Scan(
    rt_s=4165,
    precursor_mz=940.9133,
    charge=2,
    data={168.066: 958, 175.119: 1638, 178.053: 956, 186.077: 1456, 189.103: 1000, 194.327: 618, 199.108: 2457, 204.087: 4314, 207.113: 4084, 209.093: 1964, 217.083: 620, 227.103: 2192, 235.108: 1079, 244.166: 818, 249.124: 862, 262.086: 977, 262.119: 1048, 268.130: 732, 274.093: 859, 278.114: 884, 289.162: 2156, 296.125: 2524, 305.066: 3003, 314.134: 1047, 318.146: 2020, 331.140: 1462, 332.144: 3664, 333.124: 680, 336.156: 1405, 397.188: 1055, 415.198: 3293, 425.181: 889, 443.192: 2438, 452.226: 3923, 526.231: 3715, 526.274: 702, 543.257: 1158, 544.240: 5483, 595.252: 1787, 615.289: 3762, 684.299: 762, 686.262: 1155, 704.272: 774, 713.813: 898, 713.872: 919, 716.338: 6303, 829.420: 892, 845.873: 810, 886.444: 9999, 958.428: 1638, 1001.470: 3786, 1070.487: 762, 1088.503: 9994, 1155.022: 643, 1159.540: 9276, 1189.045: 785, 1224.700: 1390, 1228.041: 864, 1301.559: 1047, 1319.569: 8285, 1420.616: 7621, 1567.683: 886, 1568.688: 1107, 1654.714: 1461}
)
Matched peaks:
y7+ 886.44
y9+ 1088.50
y10+ 1159.54
y11+ 1319.57
y12+ 1420.62
y5+ 716.34
b5-H2O+ 544.24
SF-CO internal 207.11
y3+ 452.23
y8+ 1001.47
y4+ 615.29
b3-H2O+ 296.13
a2+ 199.11
b4-H2O+ 443.19
b2+ 227.10
y2+ 289.16
SFT-H2O internal 318.15
b2-H2O+ 209.09
y1+ 175.12
y14+ 1654.71
SFT internal 336.16
y13+ M+1 1568.69
SF internal 235.11
y11-H2O+ 1301.56
b3+ 314.13
TC[Carbamidomethyl] internal 262.09
y6+ 829.42
y13+ 1567.68
YN internal 278.11
FT internal 249.12
b6-H2O+ 704.27
y9-H2O+ 1070.49
TC[Carbamidomethyl]A internal 333.12
Peptide call: EPSFTC[Carbamidomethyl]ASDGLTYYNR, high
Modifications: carbamidomethylation on C6
Elemental formula: C81H117N21O29S
Error: +3.9 ppm
Intensity explained: 70%
Bond coverage: 14 of 15
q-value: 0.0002
Residues whose order the peaks leave open: E1-P2

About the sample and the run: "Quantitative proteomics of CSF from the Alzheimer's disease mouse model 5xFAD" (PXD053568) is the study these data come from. Taxonomy: Mus musculus. Recorded for this sample: material: cerebrospinal fluid. Protein digestion was performed with trypsin. The fragmentation method was HCD, and the measurements were made on Q Exactive HF.